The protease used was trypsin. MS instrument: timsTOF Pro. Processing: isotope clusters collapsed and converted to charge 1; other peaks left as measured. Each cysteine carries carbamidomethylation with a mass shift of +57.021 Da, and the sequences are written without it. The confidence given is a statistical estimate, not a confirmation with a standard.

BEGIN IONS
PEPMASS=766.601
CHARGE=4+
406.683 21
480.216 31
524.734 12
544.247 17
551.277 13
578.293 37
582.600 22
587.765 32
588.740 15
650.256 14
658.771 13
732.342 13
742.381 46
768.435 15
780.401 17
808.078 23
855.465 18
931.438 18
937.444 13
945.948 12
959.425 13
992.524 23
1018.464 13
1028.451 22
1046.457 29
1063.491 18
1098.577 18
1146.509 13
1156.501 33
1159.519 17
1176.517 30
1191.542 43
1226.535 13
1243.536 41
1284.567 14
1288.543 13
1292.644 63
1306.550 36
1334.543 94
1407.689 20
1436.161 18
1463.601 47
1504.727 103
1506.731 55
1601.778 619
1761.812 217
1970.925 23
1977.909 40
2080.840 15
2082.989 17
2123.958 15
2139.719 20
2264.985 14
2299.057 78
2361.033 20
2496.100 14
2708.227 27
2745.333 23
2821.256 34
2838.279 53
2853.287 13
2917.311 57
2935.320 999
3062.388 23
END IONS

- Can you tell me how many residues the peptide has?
  26 amino acid residues.

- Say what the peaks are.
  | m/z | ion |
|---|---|
| 742.381 | y6 |
| 855.465 | y7 +I |
| 992.524 | y8 +H |
| 1292.644 | y10 +YH |
| 1407.689 | y11 +D |
| 1504.727 | y12 +P |
| 1601.778 | y13 +P |
| 1761.812 | y14 +C |
| 2123.958 | y17 +FSQ |
| 2838.279 | y23 |
| 2935.320 | y24 +P |
| 544.247 | b10^2 |
| 587.765 | b11^2 +S |
| 2821.256 | y23-NH3 |
| 2917.311 | y24-H2O |
| 551.277 | b6-H2O |
| 1156.501 | b11-H2O |
| 1284.567 | b12-H2O |
| 2496.100 | b22-CH4SO |
| 578.293 | int(PETLH) |

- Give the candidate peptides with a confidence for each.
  {"GAPETLHSM[Oxidation]FSQCPPDYHHIHTEISR": "99%"}

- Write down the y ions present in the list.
  y6, y7, y8, y10, y11, y12, y13, y14, y17, y23 and y24.

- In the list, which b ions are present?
  b10 and b11.